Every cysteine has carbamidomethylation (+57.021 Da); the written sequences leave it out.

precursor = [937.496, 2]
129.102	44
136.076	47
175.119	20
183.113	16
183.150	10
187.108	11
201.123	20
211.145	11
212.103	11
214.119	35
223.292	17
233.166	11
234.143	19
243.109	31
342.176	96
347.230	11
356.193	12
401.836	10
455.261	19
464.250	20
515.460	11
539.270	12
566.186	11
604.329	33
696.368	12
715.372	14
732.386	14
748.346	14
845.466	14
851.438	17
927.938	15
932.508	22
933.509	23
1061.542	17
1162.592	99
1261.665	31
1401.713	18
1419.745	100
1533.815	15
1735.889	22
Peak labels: 129.102 y1-H2O, 183.113 internal TV-H2O, 201.123 internal TV, 214.119 b2, 234.143 y2, 243.109 internal NQ, 342.176 b3, 356.193 internal NQI, 455.261 b4, 604.329 y6, 715.372 y7-NH3, 732.386 y7, 845.466 y8, 932.508 y9, 933.509 y9 iso1, 1061.542 y10, 1162.592 y11, 1261.665 y12, 1401.713 y14-H2O, 1419.745 y14
Top hit: VNQIGTVTESIQAALDSK
How sure: confident, 98%
Modified residues: none; Formula: C79H136N22O30; Share of listed intensity explained: 69%; Bonds covered: 11 of 17; Neutral mass: 1872.977 Da; Residues the ladder does not order: V1-N2, G5-T6, A13-D16, S17-K18

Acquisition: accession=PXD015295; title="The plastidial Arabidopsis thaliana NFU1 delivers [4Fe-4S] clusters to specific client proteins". Sample from Arabidopsis thaliana. Protease used: trypsin. Data were collected on Q Exactive. Fragment peaks have been charge-reduced to 1+ wherever their charge could be determined.